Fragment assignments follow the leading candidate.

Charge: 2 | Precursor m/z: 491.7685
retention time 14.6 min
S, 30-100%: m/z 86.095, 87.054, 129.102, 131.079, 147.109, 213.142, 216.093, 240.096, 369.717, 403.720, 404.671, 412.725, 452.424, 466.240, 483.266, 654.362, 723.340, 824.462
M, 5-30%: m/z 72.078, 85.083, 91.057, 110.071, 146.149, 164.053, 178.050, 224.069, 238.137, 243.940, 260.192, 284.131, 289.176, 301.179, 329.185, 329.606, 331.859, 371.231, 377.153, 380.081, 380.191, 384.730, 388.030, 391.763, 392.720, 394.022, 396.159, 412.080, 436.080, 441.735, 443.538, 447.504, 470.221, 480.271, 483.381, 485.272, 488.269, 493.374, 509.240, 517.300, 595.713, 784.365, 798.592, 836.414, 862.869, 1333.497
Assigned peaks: y2+ +IK 260.192, y4+ +EQ 517.300, y5+ +H 654.362, y7+ +GL 824.462, b4+ 329.185, b5+ +H 466.240, b7+ +EQ 723.340, b8+ +I 836.414, y1-H2O+ 129.102, y3-NH3+ 371.231, prec-NH3++ 483.266, LHE internal 380.191, L/I immonium 86.095, H immonium 110.071
Match: SAGLHEQIK
Confidence in the match: very strong, 98%
PTMs: none | Formula: C42H71N13O14 | Mass error: -1.9 ppm | Bond coverage: 5 of 8 | Protein: glucan endo-1,3-beta-D-glucosidase (V5XWU1) | Location: 145-153 | Observed mass: 981.522 Da

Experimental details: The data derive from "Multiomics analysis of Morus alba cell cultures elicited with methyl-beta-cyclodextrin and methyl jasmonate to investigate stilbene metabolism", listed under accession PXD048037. Source organism: Morus alba. Experimental condition: material: suspension culture cells; extract: total protein, phenol extraction, tryptic digest. Protease: trypsin. Which instrument and fragmentation? 6550 iFunnel Q-TOF LC/MS and CID.